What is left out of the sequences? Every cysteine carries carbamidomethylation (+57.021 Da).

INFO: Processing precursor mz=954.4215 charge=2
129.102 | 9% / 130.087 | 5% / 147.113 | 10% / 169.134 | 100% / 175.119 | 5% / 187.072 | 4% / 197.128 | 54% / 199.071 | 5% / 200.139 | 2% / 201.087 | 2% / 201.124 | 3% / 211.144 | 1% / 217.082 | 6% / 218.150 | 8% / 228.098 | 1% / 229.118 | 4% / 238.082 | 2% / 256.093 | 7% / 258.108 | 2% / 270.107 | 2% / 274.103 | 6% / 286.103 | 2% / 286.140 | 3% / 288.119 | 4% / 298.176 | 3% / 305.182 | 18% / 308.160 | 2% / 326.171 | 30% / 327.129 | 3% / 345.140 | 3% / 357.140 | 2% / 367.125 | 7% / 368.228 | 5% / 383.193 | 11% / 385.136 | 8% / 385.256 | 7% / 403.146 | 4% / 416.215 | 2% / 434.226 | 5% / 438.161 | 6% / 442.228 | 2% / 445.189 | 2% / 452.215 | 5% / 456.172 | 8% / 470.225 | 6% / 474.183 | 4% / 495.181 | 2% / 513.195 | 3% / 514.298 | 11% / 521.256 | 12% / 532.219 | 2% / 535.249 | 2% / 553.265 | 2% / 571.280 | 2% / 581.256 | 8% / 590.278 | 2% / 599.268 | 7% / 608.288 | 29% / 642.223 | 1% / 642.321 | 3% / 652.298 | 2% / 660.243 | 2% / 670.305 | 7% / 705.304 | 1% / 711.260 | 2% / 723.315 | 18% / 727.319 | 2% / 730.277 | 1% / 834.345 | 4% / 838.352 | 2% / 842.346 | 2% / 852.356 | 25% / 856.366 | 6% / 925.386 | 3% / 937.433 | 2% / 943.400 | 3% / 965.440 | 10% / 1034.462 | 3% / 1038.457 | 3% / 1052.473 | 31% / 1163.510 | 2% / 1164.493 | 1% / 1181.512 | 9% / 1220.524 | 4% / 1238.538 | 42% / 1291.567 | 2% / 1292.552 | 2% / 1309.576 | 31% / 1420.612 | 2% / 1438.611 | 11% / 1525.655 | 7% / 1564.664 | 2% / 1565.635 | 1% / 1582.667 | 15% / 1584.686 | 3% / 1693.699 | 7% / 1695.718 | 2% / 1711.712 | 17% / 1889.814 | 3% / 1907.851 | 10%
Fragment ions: 129.10 = y1-H2O | 130.09 = y1-NH3 | 147.11 = y1 | 169.13 = a2 | 187.07 = int. EG | 197.13 = b2 | 199.07 = int. SE-H2O | 200.14 = y2-H2O | 201.09 = int. EA | 201.12 = y2-NH3 | 217.08 = int. SE | 218.15 = y2 | 229.12 = int. VE | 256.09 = int. EGS-H2O | 258.11 = int. EAG | 270.11 = int. SEA-H2O | 274.10 = int. EGS | 286.14 = int. VEG | 288.12 = int. SEA | 298.18 = a3 | 305.18 = y3 | 308.16 = b3-H2O | 326.17 = b3 | 345.14 = int. GSEA | 383.19 = b4 | 403.15 = int. EGSE | 416.22 = y4-H2O | 434.23 = y4 | 442.23 = a5 | 445.19 = int. SIED | 452.22 = b5-H2O | 470.23 = b5 | 521.26 = y5 | 581.26 = b6-H2O | 590.28 = y6-H2O | 599.27 = b6 | 608.29 = y6 | 652.30 = b7-H2O | 670.31 = b7 | 705.30 = y7-H2O | 723.32 = y7 | 727.32 = b8 | 834.35 = y8-H2O | 838.35 = b9-H2O | 852.36 = y8 | 856.37 = b9 | 925.39 = b10-H2O | 943.40 = b10 | 965.44 = y9 | 1034.46 = y10-H2O | 1052.47 = y10 | 1163.51 = y11-H2O | 1164.49 = y11-NH3 | 1181.51 = y11 | 1220.52 = y12-H2O | 1238.54 = y12 | 1291.57 = y13-H2O | 1292.55 = y13-NH3 | 1309.58 = y13 | 1420.61 = y14-H2O | 1438.61 = y14 | 1525.66 = y15 | 1564.66 = y16-H2O | 1565.64 = y16-NH3 | 1582.67 = y16 | 1693.70 = y17-H2O | 1711.71 = y17
Proposed peptide: PVEGSEAGESIEDSSESAK, probability 0.99
Modified residues: none
Formula: C76H122N20O37
Monoisotopic mass: 1906.8280 Da
Precursor mass error: +0.2 ppm
Matched intensity: 85%
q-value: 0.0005
Measured neutral mass: 1906.828 Da
Residues whose order the peaks leave open: P1-V2

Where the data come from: The study's record names Spodoptera frugiperda and Trichoplusia ni. Sample conditions: strain: Sf21; material: cells; extract: tryptic peptides, high pH reversed-phase prefractionated; method: MaxQuant Andromeda peak list, HCD FTMS. enzyme=trypsin. Charge deconvolution was applied to those fragments whose charge was readable.